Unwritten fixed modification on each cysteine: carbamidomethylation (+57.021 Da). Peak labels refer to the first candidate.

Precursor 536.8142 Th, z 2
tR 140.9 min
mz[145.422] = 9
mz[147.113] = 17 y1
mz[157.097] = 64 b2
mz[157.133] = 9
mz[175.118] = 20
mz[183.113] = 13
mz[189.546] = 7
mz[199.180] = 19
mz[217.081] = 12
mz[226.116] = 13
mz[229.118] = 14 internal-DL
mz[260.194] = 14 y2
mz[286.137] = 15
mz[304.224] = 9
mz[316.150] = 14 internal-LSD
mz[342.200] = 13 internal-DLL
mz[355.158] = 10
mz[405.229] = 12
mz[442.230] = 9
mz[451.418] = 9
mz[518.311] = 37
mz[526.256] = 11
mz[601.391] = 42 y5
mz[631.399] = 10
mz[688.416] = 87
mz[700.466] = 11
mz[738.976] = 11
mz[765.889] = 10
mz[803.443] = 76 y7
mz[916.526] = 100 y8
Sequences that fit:
* GVLSDDLLLK (prob. 98%)
Modified residues: none
Formula: C48H85N11O16
Matched intensity: 51%
Cleavages seen: 5 of 9
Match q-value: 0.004
Protein's organism: Homo sapiens
Order not shown by the fragments: G1-V2, S4-D5, D6-L8

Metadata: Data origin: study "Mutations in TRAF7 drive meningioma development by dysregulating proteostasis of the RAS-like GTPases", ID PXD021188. This sample is of Homo sapiens origin. Conditions of this sample: material: primary meningeal cells; extract: tryptic digest, total proteome. Proteolysis: trypsin. The instrument used was Q Exactive HF.